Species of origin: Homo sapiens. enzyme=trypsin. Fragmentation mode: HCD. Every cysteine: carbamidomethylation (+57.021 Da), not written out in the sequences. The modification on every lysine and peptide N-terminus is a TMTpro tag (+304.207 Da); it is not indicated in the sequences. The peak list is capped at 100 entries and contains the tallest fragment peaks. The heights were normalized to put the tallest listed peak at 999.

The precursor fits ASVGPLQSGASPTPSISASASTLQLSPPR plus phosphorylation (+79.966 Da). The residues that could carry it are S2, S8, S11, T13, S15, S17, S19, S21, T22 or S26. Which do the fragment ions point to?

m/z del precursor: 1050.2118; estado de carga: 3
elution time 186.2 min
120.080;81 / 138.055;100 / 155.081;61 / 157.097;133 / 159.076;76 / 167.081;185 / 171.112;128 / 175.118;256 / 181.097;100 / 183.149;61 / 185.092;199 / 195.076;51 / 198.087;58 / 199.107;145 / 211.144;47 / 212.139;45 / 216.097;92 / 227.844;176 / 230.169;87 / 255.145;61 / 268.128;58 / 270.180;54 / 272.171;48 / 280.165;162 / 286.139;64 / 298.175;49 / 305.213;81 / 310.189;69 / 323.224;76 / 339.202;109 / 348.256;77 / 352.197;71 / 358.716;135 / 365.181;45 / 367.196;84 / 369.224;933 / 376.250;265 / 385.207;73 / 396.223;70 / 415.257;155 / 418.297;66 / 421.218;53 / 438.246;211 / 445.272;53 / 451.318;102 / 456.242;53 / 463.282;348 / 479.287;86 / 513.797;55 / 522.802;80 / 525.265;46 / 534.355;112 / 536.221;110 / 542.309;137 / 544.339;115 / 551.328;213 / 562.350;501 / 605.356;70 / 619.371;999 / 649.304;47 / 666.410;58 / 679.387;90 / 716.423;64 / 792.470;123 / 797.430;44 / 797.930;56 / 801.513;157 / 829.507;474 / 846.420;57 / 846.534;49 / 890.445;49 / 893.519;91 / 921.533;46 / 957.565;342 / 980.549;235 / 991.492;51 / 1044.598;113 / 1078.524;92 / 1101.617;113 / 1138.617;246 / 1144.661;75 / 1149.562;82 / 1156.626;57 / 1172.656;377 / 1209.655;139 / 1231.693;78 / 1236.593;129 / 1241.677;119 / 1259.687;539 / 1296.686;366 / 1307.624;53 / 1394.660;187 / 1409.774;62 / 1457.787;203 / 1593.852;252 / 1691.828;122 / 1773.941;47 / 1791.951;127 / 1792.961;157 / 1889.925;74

The ions y4 at 536.221, y5 at 649.304 and y7 at 890.445 fit S26 and not T22. Judged by y4 at 536.221, y7 at 890.445 and y8 at 991.492, the fit is to S26 and not to S21. When tested against y4 at 536.221, y9 at 1078.524 and y10 at 1149.562, the placement at S26 holds and the placement at S19 does not. Site = S26; peptide = ASVGPLQSGASPTPSISASASTLQLS(+79.97)PPR.

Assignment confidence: 0.99
What each peak is: GP internal at 155.081, VG internal at 157.097, AS internal at 159.076, SP-H2O internal at 167.081, PT-CO internal at 171.112, y1 at 175.118, PT-H2O internal at 181.097, PL-CO internal at 183.149, SP internal at 185.092, QS-H2O internal at 198.087, PT internal at 199.107, PL internal at 211.144, QS internal at 216.097, y2-NH3 at 255.145, SPT-H2O internal at 268.128, y2 at 272.171, PSI-H2O internal at 280.165, SPT internal at 286.139, PSI internal at 298.175, tag ion at 305.213, PLQ internal at 339.202, a1 at 348.256, y3-NH3 at 352.197, y3 at 369.224, b1 at 376.250, PSIS internal at 385.207, GPLQ internal at 396.223, y4-H3PO4 at 438.246, b2-H2O at 445.272, PSISA internal at 456.242, b2 at 463.282, a3 at 534.355, y4 at 536.221, b3-H2O at 544.339, y5-H3PO4 at 551.328, b3 at 562.350, b4 at 619.371, y5 at 649.304, y6-H3PO4 at 679.387, b5 at 716.423, y7-H3PO4 at 792.470, y16-H3PO4++ at 797.430, y16-H3PO4++ iso1 at 797.930, a6 at 801.513, b6 at 829.507, y16++ at 846.420, y7 at 890.445, y8-H3PO4 at 893.519, b7 at 957.565, y9-H3PO4 at 980.549, y8 at 991.492, b8 at 1044.598, y9 at 1078.524, b9 at 1101.617, y11-H3PO4 at 1138.617, a10 at 1144.661, y10 at 1149.562, b10 at 1172.656, y12-H3PO4 at 1209.655, a11 at 1231.693, y11 at 1236.593, b11-H2O at 1241.677, b11 at 1259.687, y13-H3PO4 at 1296.686, y12 at 1307.624, y13 at 1394.660, y14-H3PO4 at 1409.774, b13 at 1457.787, y16-H3PO4 at 1593.852, y16 at 1691.828, y18-H3PO4 at 1791.951, y18-H3PO4 iso1 at 1792.961, y18 at 1889.925